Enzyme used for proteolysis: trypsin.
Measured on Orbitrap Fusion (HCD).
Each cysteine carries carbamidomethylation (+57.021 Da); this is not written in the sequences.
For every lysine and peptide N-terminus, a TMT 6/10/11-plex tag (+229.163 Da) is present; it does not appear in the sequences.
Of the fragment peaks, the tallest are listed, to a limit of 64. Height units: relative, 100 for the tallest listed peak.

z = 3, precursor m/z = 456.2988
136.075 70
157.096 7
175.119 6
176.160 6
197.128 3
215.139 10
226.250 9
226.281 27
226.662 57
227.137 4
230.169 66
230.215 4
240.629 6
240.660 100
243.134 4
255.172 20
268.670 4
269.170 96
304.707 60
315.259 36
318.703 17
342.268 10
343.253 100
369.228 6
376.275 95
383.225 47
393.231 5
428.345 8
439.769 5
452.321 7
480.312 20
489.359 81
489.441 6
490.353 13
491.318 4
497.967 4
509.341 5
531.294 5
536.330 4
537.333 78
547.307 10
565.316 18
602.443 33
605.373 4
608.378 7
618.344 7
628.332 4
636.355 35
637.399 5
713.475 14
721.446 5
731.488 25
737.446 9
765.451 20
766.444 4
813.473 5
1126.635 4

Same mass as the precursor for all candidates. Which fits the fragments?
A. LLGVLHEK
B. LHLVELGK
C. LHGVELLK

It's C: LHGVELLK.

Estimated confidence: confident, 99%
Annotated peaks: 240.660 (b_2(2+)) | 343.253 (b_1) | 269.170 (b_3(2+)) | 376.275 (y_1) | 489.359 (y_2) | 537.333 (b_3) | 230.169 (tag ion) | 383.225 (b_5(2+)) | 315.259 (a_1) | 602.443 (y_3) | 731.488 (y_4) | 765.451 (b_5) | 480.312 (b_2) | 318.703 (b_4(2+)) | 713.475 (y_4-H2O) | 215.139 (int EL-CO) | 737.446 (a_5) | 452.321 (a_2) | 157.096 (int GV) | 509.341 (a_3) | 439.769 (b_6(2+)) | 243.134 (int EL)